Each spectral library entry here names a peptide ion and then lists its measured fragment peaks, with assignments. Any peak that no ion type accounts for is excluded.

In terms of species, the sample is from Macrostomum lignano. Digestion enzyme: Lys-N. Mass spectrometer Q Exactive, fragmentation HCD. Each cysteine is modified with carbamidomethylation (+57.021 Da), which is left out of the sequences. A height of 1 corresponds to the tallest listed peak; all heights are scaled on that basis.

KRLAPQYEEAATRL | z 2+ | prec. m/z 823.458
[101.072, 0.087] imm(Q)
[112.087, 0.124] imm(R-NH3)
[136.076, 0.188] imm(Y)
[226.119, 0.134] internal-PQ
[268.177, 0.430] b2-NH3
[271.176, 0.177] y2-NH3
[285.204, 0.356] b2
[372.223, 0.102] y3-NH3
[398.288, 0.105] b3
[452.298, 0.158] b4-NH3
[469.325, 0.237] b4
[531.326, 0.465] y5
[593.815, 0.108] b10²⁺
[629.333, 0.097] b11²⁺
[660.368, 0.228] y6
[694.437, 0.087] b6
[749.395, 0.143] b13-NH3²⁺
[757.908, 0.372] b13²⁺
[758.406, 0.497] b13²⁺ isotope
[814.452, 0.176] parent-H2O²⁺
[814.945, 1.000] parent-NH3²⁺
[952.479, 0.084] y8
[986.545, 0.189] b8
[1115.586, 0.271] b9
[1177.586, 0.519] y10
[1186.626, 0.076] b10
[1248.625, 0.250] y11
[1257.663, 0.104] b11
[1361.709, 0.340] y12
Chance of being right: 99%

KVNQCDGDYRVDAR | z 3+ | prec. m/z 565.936
[101.072, 0.061] imm(Q)
[101.108, 0.079] a1
[112.088, 0.059] imm(R-NH3)
[136.076, 0.085] imm(Y)
[158.093, 0.061] y1-NH3
[175.119, 0.226] y1
[210.161, 0.038] b2-H2O
[228.171, 0.039] b2
[229.130, 0.039] y2-NH3
[246.156, 1.000] y2
[361.184, 0.036] y3
[390.212, 0.594] y6²⁺
[460.253, 0.037] y4
[476.236, 0.136] y8²⁺
[534.268, 0.209] internal-DYRV
[613.767, 0.054] y10²⁺
[725.822, 0.064] b12²⁺
[734.817, 0.250] y12²⁺
[784.345, 0.110] y13²⁺
[917.379, 0.078] b8
Chance of being right: 99%

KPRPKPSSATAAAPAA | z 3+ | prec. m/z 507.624
[112.087, 0.059] imm(R-NH3)
[141.102, 0.452] internal-AP-CO
[143.082, 0.066] y2-H2O
[145.097, 0.064] internal-AT-CO
[155.082, 0.047] internal-AT-H2O
[159.077, 0.041] internal-SA
[161.092, 0.084] y2
[169.097, 0.646] internal-AP
[173.092, 0.125] internal-AT
[185.092, 0.042] internal-PS
[226.119, 0.049] internal-ATA-H2O
[226.156, 0.044] b2
[240.135, 0.062] y3-H2O
[244.129, 0.056] internal-ATA
[254.161, 0.042] internal-PR
[258.145, 0.796] y3
[382.256, 0.064] b3
[475.286, 0.038] b9²⁺
[516.801, 0.046] b10-H2O²⁺
[525.807, 0.074] b10²⁺
[552.321, 0.159] b11-H2O²⁺
[561.327, 0.334] b11²⁺
[587.839, 0.212] b12-H2O²⁺
[596.845, 0.819] b12²⁺
[623.358, 0.201] b13-H2O²⁺
[632.363, 1.000] b13²⁺
[949.561, 0.040] b9
Chance of being right: 99%